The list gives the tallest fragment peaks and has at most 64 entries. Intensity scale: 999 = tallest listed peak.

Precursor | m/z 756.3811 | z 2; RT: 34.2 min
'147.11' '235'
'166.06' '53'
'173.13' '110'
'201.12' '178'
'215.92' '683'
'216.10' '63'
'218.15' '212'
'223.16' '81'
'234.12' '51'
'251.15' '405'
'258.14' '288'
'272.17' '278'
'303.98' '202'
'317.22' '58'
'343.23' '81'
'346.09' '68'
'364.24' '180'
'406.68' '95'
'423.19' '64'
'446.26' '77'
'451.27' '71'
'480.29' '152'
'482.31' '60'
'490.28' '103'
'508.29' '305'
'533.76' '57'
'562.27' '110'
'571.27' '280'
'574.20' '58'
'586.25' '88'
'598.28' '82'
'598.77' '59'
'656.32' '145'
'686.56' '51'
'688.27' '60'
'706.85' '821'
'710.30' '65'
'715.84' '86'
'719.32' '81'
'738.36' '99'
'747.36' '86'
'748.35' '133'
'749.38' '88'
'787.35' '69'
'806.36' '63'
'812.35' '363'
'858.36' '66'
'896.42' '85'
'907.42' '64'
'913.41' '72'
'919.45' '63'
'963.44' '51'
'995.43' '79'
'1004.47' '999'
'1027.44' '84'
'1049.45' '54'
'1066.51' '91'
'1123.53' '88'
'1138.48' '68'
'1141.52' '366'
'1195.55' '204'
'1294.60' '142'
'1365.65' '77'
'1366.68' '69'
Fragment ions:
147.11 → y1
173.13 → a2
201.12 → b2
218.15 → y2
223.16 → IH-CO internal
251.15 → IH internal
258.14 → b3
317.22 → y3
446.26 → y4
480.29 → a5
490.28 → b5-H2O
508.29 → b5
533.76 → b10 2+
562.27 → y10-H2O 2+
571.27 → y10 2+
598.28 → b11 2+
656.32 → y12 2+
747.36 → p-H2O 2+
806.36 → y7
907.42 → y8
919.45 → b9-H2O
1004.47 → y9
1066.51 → b10
1123.53 → y10-H2O
1141.52 → y10
1195.55 → b11
1294.60 → b12
1365.65 → b13
Suggested sequence: TVGIHPTC[Carbamidomethyl]AEEVAK
Probability correct: 0.99
Modifications: carbamidomethylation on C8; Chemical formula: C64H106N18O22S; Intensity explained: 52%; Cleavages seen: 10 of 13; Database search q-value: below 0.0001; Measured neutral mass: 1510.748 Da; Stretches of unproven order: T1-V2, C8-E10

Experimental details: The sample was sourced from Bos taurus. Experimental condition: material: testes parenchyma. Cleaved with trypsin. Acquisition: HCD on Q Exactive.